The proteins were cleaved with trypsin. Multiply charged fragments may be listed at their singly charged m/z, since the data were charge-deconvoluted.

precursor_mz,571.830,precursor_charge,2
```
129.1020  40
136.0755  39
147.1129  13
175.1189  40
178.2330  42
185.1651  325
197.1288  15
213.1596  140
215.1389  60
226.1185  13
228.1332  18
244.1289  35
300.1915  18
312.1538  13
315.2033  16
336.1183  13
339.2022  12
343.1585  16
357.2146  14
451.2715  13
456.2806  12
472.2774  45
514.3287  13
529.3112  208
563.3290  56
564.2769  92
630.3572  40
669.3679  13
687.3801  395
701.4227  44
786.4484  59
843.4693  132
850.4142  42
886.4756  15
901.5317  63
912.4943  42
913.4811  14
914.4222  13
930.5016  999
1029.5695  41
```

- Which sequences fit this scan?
  IVSGVGTPGTVR 99%

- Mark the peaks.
  y1 at 175.12, a2 at 185.17, b2 at 213.16, internal VSG-H2O at 226.12, internal VSG at 244.13, b3 at 300.19, b4-H2O at 339.20, b4 at 357.21, b5 at 456.28, y5 at 529.31, y6 at 630.36, y7-H2O at 669.37, y7 at 687.38, y8 at 786.45, y9 at 843.47, y10-H2O at 912.49, y10-NH3 at 913.48, y10 at 930.50, y11 at 1029.57

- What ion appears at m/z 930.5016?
  m/z 930.5016 is due to y10, that is, the last 10 residues (SGVGTPGTVR), charge 1+.

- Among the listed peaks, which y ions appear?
  y1, y5, y6, y7, y8, y9, y10 and y11.

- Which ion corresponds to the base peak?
  The peak at m/z 930.5016 is y10: the last 10 residues (SGVGTPGTVR), charge 1+.

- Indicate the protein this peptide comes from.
  Host cell factor 1 (LOC113499867, A0A7E5W6G8, Trichoplusia ni), residues 521 to 532.